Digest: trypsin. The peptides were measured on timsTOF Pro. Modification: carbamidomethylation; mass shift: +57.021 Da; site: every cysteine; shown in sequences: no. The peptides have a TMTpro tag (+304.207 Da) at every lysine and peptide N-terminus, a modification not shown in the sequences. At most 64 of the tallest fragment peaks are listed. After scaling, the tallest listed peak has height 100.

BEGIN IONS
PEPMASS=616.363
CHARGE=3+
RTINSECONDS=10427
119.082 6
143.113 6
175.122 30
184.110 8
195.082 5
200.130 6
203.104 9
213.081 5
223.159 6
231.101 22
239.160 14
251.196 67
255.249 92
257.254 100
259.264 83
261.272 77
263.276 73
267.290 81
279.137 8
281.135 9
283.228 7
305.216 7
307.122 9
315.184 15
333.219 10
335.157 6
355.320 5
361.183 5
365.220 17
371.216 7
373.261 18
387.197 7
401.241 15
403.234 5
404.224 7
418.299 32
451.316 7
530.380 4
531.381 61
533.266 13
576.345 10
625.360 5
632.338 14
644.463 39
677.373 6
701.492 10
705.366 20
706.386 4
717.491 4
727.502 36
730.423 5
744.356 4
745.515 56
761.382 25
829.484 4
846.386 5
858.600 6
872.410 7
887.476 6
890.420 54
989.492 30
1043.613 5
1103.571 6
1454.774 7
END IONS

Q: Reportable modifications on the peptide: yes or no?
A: No reportable modification.

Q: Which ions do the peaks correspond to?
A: 175.12 -> y1, 404.22 -> y3, 533.27 -> y4, 632.34 -> y5, 761.38 -> y6, 890.42 -> y7, 989.49 -> y8, 418.30 -> b1, 531.38 -> b2, 644.46 -> b3, 745.52 -> b4, 858.60 -> b5, 387.20 -> y3-NH3, 744.36 -> y6-NH3, 872.41 -> y7-H2O, 706.39 -> y12-H2O^2, 727.50 -> b4-H2O, 305.22 -> intact tag

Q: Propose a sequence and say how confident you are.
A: ILITIVEEVETQR
Est. probability: 0.99

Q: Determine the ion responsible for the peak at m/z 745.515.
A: m/z: 745.515 | Ion: b4 | Description: the first 4 residues (ILIT), charge 1+